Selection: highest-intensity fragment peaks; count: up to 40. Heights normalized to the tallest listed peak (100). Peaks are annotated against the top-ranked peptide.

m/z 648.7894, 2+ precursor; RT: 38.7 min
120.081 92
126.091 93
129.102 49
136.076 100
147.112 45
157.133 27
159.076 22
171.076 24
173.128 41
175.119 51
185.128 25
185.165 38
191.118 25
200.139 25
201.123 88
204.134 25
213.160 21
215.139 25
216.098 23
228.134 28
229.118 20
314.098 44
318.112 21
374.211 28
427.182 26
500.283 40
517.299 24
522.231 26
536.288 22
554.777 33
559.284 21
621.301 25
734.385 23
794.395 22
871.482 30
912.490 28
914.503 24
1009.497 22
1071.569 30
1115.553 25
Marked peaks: y_1+ at 175.119; y_4+ at 500.283; y_6+ at 794.395; b_2+ at 229.118; a_2+ at 201.123; F immonium at 120.081
Plausible peptides:
1. DINC[Carbamidomethyl]M[Oxidation]FPIDR, probability 90%
Precursor error: +0.3 ppm | Observed mass: 1295.564 Da | Residues the ladder does not order: D1-I2, N3-C4, M5-F6, P7-D9

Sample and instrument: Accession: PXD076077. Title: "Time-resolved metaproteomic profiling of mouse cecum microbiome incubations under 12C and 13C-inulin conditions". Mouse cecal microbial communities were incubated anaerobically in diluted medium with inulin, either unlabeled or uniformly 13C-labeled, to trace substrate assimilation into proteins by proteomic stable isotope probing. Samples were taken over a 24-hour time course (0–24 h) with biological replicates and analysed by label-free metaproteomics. Peptides were produced with trypsin as the protease. Instrument and fragmentation method: Orbitrap Fusion, HCD.